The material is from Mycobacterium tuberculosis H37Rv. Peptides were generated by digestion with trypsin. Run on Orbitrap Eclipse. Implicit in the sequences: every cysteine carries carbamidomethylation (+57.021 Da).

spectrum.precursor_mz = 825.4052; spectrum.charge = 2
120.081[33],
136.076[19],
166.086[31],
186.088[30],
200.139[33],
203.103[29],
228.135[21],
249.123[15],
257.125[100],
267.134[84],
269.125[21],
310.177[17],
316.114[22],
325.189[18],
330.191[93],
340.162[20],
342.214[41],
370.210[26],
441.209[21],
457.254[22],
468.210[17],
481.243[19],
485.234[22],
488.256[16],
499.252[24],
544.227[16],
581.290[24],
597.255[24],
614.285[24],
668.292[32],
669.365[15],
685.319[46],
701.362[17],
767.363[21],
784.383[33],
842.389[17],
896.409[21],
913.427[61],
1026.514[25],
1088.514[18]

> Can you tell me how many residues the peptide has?
The peptide has 16 residues.

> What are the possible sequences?
1) AANIDEAVEIANATTF (prob. 99%)

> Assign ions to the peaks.
120.081 -> immonium F | 166.086 -> y1 | 186.088 -> int. AN | 200.139 -> int. NI-CO | 203.103 -> int. TT | 228.135 -> int. NI | 249.123 -> y2-H2O | 257.125 -> b3 | 267.134 -> y2 | 316.114 -> int. DEA | 342.214 -> a4 | 370.210 -> b4 | 468.210 -> b5-NH3 | 485.234 -> b5 | 597.255 -> b6-NH3 | 614.285 -> b6 | 668.292 -> b7-NH3 | 685.319 -> b7 | 767.363 -> b8-NH3 | 784.383 -> b8 | 896.409 -> b9-NH3 | 913.427 -> b9 | 1026.514 -> b10

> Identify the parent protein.
Succinate-semialdehyde dehydrogenase [NADP(+)] 1 (gabD1, P9WNX9), residues 373 to 388.

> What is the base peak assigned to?
m/z 257.125 is b3: the first 3 residues (AAN), charge 1+.

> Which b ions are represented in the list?
b3, b4, b5, b6, b7, b8, b9 and b10.